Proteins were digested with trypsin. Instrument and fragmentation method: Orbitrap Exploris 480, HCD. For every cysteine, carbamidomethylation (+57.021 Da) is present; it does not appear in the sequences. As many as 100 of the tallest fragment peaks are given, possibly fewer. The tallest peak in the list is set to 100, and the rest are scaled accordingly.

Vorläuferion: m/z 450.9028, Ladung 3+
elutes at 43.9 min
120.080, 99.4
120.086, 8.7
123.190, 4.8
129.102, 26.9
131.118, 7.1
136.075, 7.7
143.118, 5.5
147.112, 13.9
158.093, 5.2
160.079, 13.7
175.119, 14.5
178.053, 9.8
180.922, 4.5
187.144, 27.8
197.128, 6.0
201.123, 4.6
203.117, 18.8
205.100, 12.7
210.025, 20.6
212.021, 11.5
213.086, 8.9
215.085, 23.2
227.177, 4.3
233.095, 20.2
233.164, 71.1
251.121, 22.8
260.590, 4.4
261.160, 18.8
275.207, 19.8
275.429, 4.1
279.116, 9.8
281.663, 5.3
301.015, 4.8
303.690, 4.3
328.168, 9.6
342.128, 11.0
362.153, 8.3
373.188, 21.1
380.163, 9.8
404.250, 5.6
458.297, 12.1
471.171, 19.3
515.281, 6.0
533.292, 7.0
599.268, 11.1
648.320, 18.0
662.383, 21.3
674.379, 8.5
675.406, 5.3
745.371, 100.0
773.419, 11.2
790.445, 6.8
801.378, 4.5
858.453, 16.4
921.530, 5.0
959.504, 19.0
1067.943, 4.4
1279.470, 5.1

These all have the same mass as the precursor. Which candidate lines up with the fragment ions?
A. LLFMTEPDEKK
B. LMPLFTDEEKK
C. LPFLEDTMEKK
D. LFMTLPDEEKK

Choice D, LFMTLPDEEKK.

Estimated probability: 99%
Annotation: imm. F at 120.08, y1-H2O at 129.10, y1 at 147.11, internal MT-CO at 205.10, internal PD at 213.09, internal MT-H2O at 215.09, internal MT at 233.10, a2 at 233.16, internal FM-CO at 251.12, b2 at 261.16, y2 at 275.21, internal FM at 279.12, internal PDE at 342.13, internal FMT-H2O at 362.15, y6^2 at 373.19, internal FMT at 380.16, y3 at 404.25, internal PDEE at 471.17, y4-H2O at 515.28, y4 at 533.29, internal PDEEK at 599.27, y5 at 648.32, y6 at 745.37, y7 at 858.45, y8 at 959.50